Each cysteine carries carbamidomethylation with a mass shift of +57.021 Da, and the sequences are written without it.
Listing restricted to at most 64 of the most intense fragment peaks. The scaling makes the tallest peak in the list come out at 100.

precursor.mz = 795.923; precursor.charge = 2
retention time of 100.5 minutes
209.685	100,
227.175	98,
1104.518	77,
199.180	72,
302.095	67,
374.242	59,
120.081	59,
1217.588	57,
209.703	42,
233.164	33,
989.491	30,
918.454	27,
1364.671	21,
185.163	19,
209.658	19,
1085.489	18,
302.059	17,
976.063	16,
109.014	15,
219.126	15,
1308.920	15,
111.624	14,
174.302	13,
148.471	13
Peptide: ILFLDASDEELVAR, probable, 90%
Modified residues: none
Molecular formula: C71H115N17O24
Share of listed intensity explained: 48%
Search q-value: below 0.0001
Protein: RNase adaptor protein RapZ (BSQ49_03125, A0A3Q8CCK8)
Position in protein: 89-102
Taxon: Liquorilactobacillus hordei
Annotation: y8 = 918.454 | y9 = 989.491 | y10 = 1104.518 | y12 = 1364.671 | b2 = 227.175 | b3 = 374.242 | a2 = 199.180 | F immonium = 120.081

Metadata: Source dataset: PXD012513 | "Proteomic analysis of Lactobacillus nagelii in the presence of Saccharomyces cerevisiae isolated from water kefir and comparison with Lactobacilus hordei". Label-free proteomics of water kefir lactic acid bacteria (Lactobacillus nagelii and Lactobacillus hordei) grown alone or in co-culture with Saccharomyces cerevisiae, to predict metabolic exchange between bacteria and yeast. Cultures were grown in water kefir medium for 10 h in triplicate; this dataset holds a single-culture L. hordei run. The sample: organism: Liquorilactobacillus hordei; strain: TMW 1.1822; material: whole culture cells; treatment: none (single culture); time: 10 hour; medium: water kefir medium. Proteins were proteolysed with trypsin. Peptides were fragmented with HCD and the spectra were recorded on Q Exactive HF.